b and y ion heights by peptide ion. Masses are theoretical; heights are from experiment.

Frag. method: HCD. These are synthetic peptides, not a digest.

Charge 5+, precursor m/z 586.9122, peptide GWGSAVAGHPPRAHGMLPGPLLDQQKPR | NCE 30
175.119 12 y1
244.108 100 b2
272.172 22 y2
301.130 3 b3
328.696 9 y5²⁺
365.549 3 y9³⁺
386.209 13 y6²⁺
388.162 3 b4
400.267 8 y3
416.907 17 y11³⁺
442.751 11 y7²⁺
459.199 3 b5
509.249 2 b11²⁺
528.325 10 y4
547.819 18 y9²⁺
558.267 4 b6
576.330 13 y10²⁺
586.654 40 y16³⁺
612.974 4 b19³⁺
624.857 58 y11²⁺
629.304 4 b7
645.325 2 b20³⁺
656.384 12 y5
671.039 4 y18³⁺
681.399 4 y12²⁺
691.347 6 b14²⁺
703.390 74 y19³⁺
749.076 9 y20³⁺
768.083 15 y21³⁺
771.411 29 y6
791.762 30 y22³⁺
824.785 8 y23³⁺
884.495 15 y7
1054.581 7 y19²⁺
1151.653 4 y10
1248.706 5 y11

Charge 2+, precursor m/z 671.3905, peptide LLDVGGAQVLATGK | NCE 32
147.113 5 y1
204.134 12 y2
227.175 45 b2
305.182 16 y3
342.202 100 b3
376.219 23 y4
441.271 4 b4
451.259 1 y10²⁺
489.303 20 y5
498.292 4 b5
500.793 3 y11²⁺
555.314 1 b6
558.306 1 y12²⁺
588.372 10 y6
614.848 1 y13²⁺
716.430 9 y7
754.409 2 b8
787.467 7 y8
844.489 20 y9
853.478 2 b9
901.510 79 y10
1000.579 18 y11
1115.605 49 y12
1228.690 3 y13

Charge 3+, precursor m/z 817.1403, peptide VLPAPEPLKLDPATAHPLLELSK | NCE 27
147.113 2 y1
213.160 11 b2
234.145 2 y2
310.213 4 b3
347.229 1 y3
381.250 3 b4
468.779 2 y8²⁺
476.271 1 y4
554.822 1 y10²⁺
638.867 20 y12²⁺
817.482 100 b8
825.964 3 b16²⁺
922.038 8 y17²⁺
936.551 3 y8
1007.588 1 y9
1035.086 25 y19²⁺
1052.096 1 b20²⁺
1070.604 4 y20²⁺
1108.636 2 y10
1108.638 2 b21²⁺
1119.131 23 y21²⁺
1152.154 1 b22²⁺
1173.688 6 b11
1276.726 4 y12
1391.753 1 y13
1513.862 1 b15